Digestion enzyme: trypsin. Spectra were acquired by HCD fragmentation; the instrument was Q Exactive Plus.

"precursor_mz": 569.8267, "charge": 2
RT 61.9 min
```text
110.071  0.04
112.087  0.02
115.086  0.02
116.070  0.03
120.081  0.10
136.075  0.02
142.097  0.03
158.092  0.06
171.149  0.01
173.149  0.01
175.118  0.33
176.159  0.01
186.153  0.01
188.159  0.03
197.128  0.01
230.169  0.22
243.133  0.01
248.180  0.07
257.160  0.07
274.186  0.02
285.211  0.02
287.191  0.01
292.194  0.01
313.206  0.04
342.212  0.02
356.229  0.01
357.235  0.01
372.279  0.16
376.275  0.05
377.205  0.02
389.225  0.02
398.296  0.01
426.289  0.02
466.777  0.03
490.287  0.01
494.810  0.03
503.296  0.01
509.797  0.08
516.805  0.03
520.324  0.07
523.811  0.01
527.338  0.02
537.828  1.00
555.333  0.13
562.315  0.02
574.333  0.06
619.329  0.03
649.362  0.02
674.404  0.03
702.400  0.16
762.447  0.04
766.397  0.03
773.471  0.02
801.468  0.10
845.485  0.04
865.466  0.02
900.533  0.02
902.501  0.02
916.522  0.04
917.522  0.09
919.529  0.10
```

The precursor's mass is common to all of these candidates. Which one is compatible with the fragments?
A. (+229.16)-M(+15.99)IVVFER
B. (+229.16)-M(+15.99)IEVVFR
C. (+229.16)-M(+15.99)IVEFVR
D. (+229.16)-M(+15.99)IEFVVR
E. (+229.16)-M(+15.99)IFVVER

Choice D, (+229.16)-M(+15.99)IEFVVR. A count of matched b and y ions gives 5 for A, 7 for B, 7 for C, 10 for D and 5 for E.

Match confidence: 99%
What each peak is:
m/z 537.83: precursor-CH4SO 2+
m/z 175.12: y1
m/z 230.17: intact tag
m/z 702.40: b4-CH4SO
m/z 555.33: b3-CH4SO
m/z 120.08: imm(F)
m/z 801.47: b5-CH4SO
m/z 257.16: y2-NH3
m/z 520.32: y4
m/z 158.09: y1-NH3
m/z 762.45: y6
m/z 766.40: b4
m/z 619.33: b3
m/z 649.36: y5
m/z 426.29: b2-CH4SO
m/z 377.21: b1
m/z 274.19: y2
m/z 865.47: b5
m/z 900.53: b6-CH4SO
m/z 112.09: imm(R-NH3)
m/z 490.29: b2
m/z 356.23: y3-NH3
m/z 503.30: y4-NH3